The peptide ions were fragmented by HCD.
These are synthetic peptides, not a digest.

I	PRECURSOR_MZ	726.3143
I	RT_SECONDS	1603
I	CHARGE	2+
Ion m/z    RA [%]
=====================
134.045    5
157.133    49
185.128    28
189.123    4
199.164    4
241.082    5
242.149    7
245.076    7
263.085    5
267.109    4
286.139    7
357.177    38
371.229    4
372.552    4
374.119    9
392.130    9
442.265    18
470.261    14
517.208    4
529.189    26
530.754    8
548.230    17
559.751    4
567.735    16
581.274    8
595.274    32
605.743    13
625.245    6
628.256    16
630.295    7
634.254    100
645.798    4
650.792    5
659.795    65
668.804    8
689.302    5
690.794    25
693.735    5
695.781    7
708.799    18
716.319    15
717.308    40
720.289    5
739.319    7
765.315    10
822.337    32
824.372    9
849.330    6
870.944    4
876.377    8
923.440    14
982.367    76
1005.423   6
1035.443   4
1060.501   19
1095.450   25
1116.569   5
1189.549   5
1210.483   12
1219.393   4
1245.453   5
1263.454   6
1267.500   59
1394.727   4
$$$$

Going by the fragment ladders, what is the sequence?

The precursor appears at m/z 726.3143 with charge 2+; its neutral mass is 1450.614 Da.

y series, C-terminal end first, starting from the mass of water plus a proton (19.018):
y1 134.045: +115.027 = D
y2 263.085: +129.040 = E
y3 392.130: +129.045 = E
y4 529.189: +137.059 = H
y5 628.256: +99.067 = V
y6 765.315: +137.059 = H
y7 822.337: +57.022 = G
y8 982.367: +160.030 = C(+57.02)
y9 1095.450: +113.083 = L/I
y10 1210.483: +115.033 = D
y11 1267.500: +57.017 = G
The gap from the last y ion to the whole peptide (MH+) is 184.12, which corresponds to a gap (could be A + L/I, in either order)

b series, read from the N-terminus, starting from a proton (1.007):
b2 185.128: +184.121 = a gap (could be A + L/I, in either order)
b3 242.149: +57.021 = G
b4 357.177: +115.028 = D
b5 470.261: +113.084 = L/I
b6 630.295: +160.034 = C(+57.02)
b8 824.372: +194.077 = a gap (could be G + H, in either order)
b9 923.440: +99.068 = V
b10 1060.501: +137.061 = H
b11 1189.549: +129.048 = E
From the final b ion to the full peptide (MH+, water subtracted): 244.06 = a gap (could be D + E, in either order)

From these steps alone: [184.121]GDLC(cam)GHVHEED. Any L could be I.

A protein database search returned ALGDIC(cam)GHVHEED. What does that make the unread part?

The gap of 184.121 is AL, calculated 184.121.
The whole peptide comes to 1450.615 Da, against 1450.614 measured.

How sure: near certain
Fragment matches:
634.254 → y11^2
982.367 → y8
659.795 → b12^2
1267.500 → y11
157.133 → a2
717.308 → parent-H2O^2
357.177 → b4
595.274 → b11^2
822.337 → y7
185.128 → b2
529.189 → y4
690.794 → y12^2
1095.450 → y9
1060.501 → b10
442.265 → a5
548.230 → y9^2
628.256 → y5
470.261 → b5
923.440 → b9
605.743 → y10^2
1210.483 → y10
765.315 → y6
392.130 → y3
374.119 → y3-H2O
824.372 → b8
530.754 → b10^2
630.295 → b6
245.076 → y2-H2O
242.149 → b3
286.139 → int(LGD)
625.245 → y11-H2O^2
1189.549 → b11
134.045 → y1
263.085 → y2
650.792 → b12-H2O^2
267.109 → int(HE)